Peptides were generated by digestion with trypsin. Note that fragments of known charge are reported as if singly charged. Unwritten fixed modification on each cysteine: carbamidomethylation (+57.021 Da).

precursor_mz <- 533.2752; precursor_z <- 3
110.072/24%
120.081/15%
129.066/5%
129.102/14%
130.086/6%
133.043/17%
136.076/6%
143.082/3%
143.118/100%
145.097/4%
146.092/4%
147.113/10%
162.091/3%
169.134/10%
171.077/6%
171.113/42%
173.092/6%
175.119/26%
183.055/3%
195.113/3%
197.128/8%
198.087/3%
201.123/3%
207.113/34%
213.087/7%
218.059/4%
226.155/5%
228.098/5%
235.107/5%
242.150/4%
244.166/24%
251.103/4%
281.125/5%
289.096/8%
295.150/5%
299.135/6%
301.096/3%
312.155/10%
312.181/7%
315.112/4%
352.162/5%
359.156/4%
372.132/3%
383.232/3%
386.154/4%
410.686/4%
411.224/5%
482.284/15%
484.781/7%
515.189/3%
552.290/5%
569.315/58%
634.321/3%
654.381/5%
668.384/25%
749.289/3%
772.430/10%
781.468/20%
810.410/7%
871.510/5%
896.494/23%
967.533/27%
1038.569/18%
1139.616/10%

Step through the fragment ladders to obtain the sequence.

At charge 3+, a precursor m/z of 533.2752 gives a neutral mass of 1596.804 Da.

y-ion series, C-terminus onward, starting at 19.018 (water plus a proton):
y1 175.119: +156.101 = R
y2 312.181: +137.062 = H
y4 482.284: +170.103 = a gap that could be A + V, or G + L/I
y5 569.315: +87.031 = S
y6 668.384: +99.069 = V
y7 781.468: +113.084 = L/I
y8 896.494: +115.026 = D
y9 967.533: +71.039 = A
y10 1038.569: +71.036 = A
y11 1139.616: +101.047 = T
Last y ion to MH+: 458.20 = a gap of unknown composition

The b ions, taken from the N-terminus, build up from a proton (1.007):
b2 171.113: +170.106 = a gap that could be A + V, or G + L/I
b3 242.150: +71.037 = A

From b 242.150, y 1139.616 and the neutral mass: 217.05 = a gap that could be C(+57.02) + G

Partial sequence: <170.106>A<217.05>TAADLVS<170.103>HR. L is written for L/I.

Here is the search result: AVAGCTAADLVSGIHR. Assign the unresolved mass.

Gap 170.106 -> AV (170.106)
Gap 217.05 -> GC[Carbamidomethyl] (217.052)
Gap 170.103 -> GI (170.106)
The whole peptide comes to 1596.804 Da, against 1596.804 measured.

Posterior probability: 99%
Marked peaks: 110.072 = imm(H), 129.066 = int(AG), 133.043 = imm(C(cam)), 143.082 = int(AA), 143.118 = a2, 145.097 = int(TA-CO), 171.113 = b2, 173.092 = int(TA), 175.119 = y1, 218.059 = int(GC), 242.150 = b3, 289.096 = int(AGC), 295.150 = y2-NH3, 312.181 = y2, 359.156 = int(TAAD), 482.284 = y4, 552.290 = y5-NH3, 569.315 = y5, 668.384 = y6, 781.468 = y7, 896.494 = y8, 967.533 = y9, 1038.569 = y10, 1139.616 = y11